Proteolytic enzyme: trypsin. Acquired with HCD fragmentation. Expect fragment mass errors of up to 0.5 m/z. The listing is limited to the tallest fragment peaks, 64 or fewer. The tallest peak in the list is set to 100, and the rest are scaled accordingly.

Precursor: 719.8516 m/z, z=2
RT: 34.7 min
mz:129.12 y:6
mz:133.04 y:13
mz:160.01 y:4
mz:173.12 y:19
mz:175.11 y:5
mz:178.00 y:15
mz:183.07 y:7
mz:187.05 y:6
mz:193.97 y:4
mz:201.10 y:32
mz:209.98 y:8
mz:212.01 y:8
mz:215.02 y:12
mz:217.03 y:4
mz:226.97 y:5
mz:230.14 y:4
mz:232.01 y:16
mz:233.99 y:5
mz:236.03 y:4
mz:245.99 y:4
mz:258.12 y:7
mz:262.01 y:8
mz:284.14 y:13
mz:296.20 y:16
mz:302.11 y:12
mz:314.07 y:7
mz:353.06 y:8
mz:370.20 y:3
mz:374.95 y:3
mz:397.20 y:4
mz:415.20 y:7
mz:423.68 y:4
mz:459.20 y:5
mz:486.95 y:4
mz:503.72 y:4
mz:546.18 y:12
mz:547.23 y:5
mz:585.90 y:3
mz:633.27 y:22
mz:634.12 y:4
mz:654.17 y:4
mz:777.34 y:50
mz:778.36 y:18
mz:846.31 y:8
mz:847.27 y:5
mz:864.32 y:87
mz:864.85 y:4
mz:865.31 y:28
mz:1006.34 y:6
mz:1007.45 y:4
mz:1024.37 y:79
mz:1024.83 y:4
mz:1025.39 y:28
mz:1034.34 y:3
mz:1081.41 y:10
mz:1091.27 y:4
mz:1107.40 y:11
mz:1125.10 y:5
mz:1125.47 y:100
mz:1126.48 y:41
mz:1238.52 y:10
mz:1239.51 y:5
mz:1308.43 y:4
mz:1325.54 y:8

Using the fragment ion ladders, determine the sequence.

Neutral mass 1437.689 Da (precursor m/z 719.8516, 2+).

We read the y series from the C-terminus, starting from water plus a proton (19.018):
y1 175.11: +156.09 = R
y2 232.01: +56.90 = G
y4 459.20: +227.19 = a gap that could be A + R, or K/Q + V, or L/I + N
y5 546.18: +86.98 = S
y6 633.27: +87.09 = S
y8 777.34: +144.07 = a gap that could be G + S
y9 864.32: +86.98 = S
y10 1024.37: +160.05 = C(+57.02)
y11 1125.47: +101.10 = T
y12 1238.52: +113.05 = L/I
y13 1325.54: +87.02 = S
Delta (MH+ - last y): 113.16 = L/I

Start at 1.007 (a proton) and follow the b series from the N-terminus:
b2 201.10: +200.09 = a gap that could be A + E, or L/I + S, or T + V
b3 314.07: +112.97 = L/I
b4 415.20: +101.13 = T

These singly charged ions give only part of the sequence: LSLTC[+57.0215]S{144.07}SS{227.19}GR. Read L as L or I.

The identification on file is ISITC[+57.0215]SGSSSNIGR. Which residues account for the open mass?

- GS: calculated 144.053, observed 144.07
- NI: calculated 227.127, observed 227.19
The peptide's calculated mass is 1437.688 Da.

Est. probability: 0.99
Explained peaks: 1125.47 = y11+, 864.32 = y9+, 1024.37 = y10+, 777.34 = y8+, 1126.48 = y11+ isotope, 201.10 = b2+, 633.27 = y6+, 173.12 = a2+, 778.36 = y8+ isotope, 296.20 = b3-H2O+, 232.01 = y2+, 215.02 = y2-NH3+, 546.18 = y5+, 1107.40 = y11-H2O+, 1238.52 = y12+, 1325.54 = y13+, 846.31 = y9-H2O+, 183.07 = b2-H2O+, 415.20 = b4+, 314.07 = b3+, 1006.34 = y10-H2O+, 459.20 = y4+, 175.11 = y1+, 1239.51 = y12+ isotope, 397.20 = b4-H2O+, 423.68 = y9-H2O++, 1308.43 = y13-NH3+, 634.12 = y6+ isotope